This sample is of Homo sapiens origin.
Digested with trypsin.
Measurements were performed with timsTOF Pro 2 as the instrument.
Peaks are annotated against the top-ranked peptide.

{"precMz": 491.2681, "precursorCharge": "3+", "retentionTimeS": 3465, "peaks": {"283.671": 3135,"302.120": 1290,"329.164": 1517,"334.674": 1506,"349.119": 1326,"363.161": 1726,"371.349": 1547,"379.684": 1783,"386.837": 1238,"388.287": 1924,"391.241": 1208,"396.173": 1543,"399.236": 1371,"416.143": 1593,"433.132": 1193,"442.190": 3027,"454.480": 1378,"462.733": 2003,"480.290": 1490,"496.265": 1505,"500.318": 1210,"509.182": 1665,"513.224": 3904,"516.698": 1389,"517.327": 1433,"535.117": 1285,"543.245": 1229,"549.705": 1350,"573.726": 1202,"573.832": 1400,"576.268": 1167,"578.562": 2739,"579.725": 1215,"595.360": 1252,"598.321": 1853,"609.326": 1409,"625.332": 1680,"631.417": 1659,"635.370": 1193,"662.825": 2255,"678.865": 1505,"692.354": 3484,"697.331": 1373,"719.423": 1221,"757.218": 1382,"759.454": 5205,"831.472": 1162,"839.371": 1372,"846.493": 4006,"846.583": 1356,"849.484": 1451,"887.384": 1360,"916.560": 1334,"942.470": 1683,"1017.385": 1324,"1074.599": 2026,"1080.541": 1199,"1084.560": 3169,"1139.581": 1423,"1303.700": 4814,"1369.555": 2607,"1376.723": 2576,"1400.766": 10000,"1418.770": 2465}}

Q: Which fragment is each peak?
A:
y3 +IKK: 388.287
y4 +E: 517.327
y6 +EI: 759.454
y7 +S: 846.493
y8^2 +L: 480.290
y9 +D: 1074.599
y12 +SAA: 1303.700
y13 +P: 1400.766
b6: 513.224
y13-17^2: 692.354
internal PSAAD: 442.190

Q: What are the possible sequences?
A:
* APSAADLSEIEIKK [99%]

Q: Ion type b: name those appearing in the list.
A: b6.